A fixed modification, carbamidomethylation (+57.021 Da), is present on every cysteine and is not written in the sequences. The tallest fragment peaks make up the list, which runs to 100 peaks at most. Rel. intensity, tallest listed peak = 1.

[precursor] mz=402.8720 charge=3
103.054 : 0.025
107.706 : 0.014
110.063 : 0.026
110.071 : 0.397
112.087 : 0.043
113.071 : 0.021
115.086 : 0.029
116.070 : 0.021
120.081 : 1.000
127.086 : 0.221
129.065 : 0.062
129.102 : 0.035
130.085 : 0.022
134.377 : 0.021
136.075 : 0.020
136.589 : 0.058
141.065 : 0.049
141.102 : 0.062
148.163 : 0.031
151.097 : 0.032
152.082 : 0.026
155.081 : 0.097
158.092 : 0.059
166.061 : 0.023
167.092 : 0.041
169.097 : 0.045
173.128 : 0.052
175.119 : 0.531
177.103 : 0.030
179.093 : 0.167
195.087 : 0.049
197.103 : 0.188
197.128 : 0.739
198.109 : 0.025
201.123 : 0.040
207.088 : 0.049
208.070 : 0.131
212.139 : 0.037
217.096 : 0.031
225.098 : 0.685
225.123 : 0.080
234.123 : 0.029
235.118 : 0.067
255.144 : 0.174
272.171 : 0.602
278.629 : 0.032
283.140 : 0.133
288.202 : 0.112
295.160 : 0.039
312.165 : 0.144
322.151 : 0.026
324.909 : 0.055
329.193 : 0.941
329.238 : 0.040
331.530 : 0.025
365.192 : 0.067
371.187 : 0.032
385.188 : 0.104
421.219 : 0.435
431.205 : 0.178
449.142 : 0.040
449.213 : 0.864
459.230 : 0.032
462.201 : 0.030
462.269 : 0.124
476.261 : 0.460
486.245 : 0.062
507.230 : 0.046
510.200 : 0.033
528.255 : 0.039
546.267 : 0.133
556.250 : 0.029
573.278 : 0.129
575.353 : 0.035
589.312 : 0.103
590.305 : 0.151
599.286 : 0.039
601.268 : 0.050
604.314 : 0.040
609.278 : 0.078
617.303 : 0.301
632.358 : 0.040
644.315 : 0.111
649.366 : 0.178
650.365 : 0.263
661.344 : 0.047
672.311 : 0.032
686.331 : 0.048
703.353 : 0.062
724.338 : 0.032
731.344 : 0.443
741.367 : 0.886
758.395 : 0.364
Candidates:
1. (pyro)-QLSHPANFGPR [secure]
Mods: cyclisation to pyroglutamate on the N-terminus
Molecular formula: C54H79N17O15
Mass error: +0.0 ppm
Backbone bonds with an ion: 8 of 10
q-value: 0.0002
Assigned peaks: 110.071: immonium H, 112.087: immonium R-NH3, 120.081: immonium F, 127.086: internal GP-CO, 136.589: y2++, 141.102: internal PA-CO, 155.081: internal GP, 158.092: y1-NH3, 169.097: internal PA, 173.128: internal LS-CO, 175.119: y1, 197.103: internal SH-CO, 197.128: a2, 201.123: internal LS, 207.088: internal SH-H2O, 225.098: internal SH, 225.123: b2, 235.118: internal HP, 255.144: y2-NH3, 272.171: y2, 283.140: internal PAN, 312.165: y3-NH3, 322.151: internal SHP, 329.193: y3, 371.187: y7-NH3++, 421.219: a4, 431.205: b4-H2O, 449.213: b4, 459.230: y4-NH3, 476.261: y4, 528.255: b5-H2O, 546.267: b5, 573.278: y5-NH3, 589.312: a6, 590.305: y5, 617.303: b6, 644.315: y6-NH3, 661.344: y6, 703.353: a7, 731.344: b7, 741.367: y7-NH3, 758.395: y7

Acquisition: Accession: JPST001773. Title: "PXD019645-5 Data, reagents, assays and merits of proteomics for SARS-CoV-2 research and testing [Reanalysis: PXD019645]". Enzyme used for proteolysis: trypsin. Tandem mass spectra were obtained on Orbitrap Fusion Lumos.